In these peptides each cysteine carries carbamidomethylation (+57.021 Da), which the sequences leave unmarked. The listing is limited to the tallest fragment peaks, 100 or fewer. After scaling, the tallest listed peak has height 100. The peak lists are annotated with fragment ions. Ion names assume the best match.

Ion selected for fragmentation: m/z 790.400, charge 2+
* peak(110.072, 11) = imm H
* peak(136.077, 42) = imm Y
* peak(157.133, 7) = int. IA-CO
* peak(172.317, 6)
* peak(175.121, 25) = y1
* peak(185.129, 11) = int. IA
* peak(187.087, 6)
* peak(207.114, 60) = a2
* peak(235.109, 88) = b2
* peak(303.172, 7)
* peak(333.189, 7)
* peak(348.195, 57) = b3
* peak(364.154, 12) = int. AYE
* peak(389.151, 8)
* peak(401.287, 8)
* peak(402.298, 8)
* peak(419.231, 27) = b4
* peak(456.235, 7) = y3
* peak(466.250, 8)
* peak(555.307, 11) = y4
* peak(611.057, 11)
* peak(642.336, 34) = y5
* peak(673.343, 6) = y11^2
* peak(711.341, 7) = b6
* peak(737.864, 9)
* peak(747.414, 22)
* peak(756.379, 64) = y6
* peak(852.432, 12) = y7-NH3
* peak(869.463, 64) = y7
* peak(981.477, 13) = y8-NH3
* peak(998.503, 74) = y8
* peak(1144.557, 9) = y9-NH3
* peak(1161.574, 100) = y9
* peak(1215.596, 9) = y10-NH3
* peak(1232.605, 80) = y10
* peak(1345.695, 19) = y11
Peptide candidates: {"AYIAYELNSVQH[Oxidation]R": 0.75, "something unlisted": 0.25}
Precursor neutral mass: 1578.785 Da

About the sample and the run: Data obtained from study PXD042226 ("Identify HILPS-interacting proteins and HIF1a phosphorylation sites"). Biological source: Homo sapiens. Conditions of this sample: material: RNA pull-down eluate; treatment: bait: biotinylated antisense HILPS RNA (control). Peptides were generated by digestion with trypsin. MS/MS on Q Exactive, fragmentation by HCD.